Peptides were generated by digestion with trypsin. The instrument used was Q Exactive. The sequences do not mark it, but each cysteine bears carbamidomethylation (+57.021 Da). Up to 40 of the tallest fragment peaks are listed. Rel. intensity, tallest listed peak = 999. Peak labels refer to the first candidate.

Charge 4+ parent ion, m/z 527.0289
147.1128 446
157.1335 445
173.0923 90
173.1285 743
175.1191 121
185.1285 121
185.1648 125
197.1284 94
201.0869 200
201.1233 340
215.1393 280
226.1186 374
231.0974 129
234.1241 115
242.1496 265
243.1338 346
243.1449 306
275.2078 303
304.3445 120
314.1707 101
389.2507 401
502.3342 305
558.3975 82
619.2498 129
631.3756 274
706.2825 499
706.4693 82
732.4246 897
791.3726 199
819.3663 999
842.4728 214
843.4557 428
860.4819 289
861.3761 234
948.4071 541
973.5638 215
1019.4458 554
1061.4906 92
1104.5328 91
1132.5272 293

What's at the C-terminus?
K = lysine.

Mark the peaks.
147.1128 [y1 +K], 275.2078 [y2 +K], 389.2507 [y3 +N], 502.3342 [y4 +L], 631.3756 [y5 +E], 732.4246 [y6 +T], 860.4819 [y7 +Q], 973.5638 [y8 +L], 201.1233 [b2 +LS], 819.3663 [b7], 1061.4906 [b9 +LE], 1132.5272 [b10 +A], 842.4728 [y7-H2O], 843.4557 [y7-NH3], 173.1285 [a2], 791.3726 [a7], 1104.5328 [a10], 157.1335 [AL-CO internal], 173.0923 [EA-CO internal], 185.1285 [AL internal], 201.0869 [EA internal], 215.1393 [EL-CO internal], 231.0974 [TE internal], 242.1496 [LQ internal], 243.1338 [EL internal], 243.1449 [NK internal], 314.1707 [LEA internal]

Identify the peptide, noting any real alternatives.
LSMRDSELEALQTELNKK
How sure: 0.98
Competing matches: none

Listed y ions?
y1, y2, y3, y4, y5, y6, y7 and y8.

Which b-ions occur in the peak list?
b2, b7, b9 and b10.

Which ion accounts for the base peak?
m/z 819.3663 is identified as b7, representing the first 7 residues (LSMRDSE), charge 1+.

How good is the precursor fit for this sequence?
Since the calculated m/z is 527.0281, the error works out to +1.5 ppm.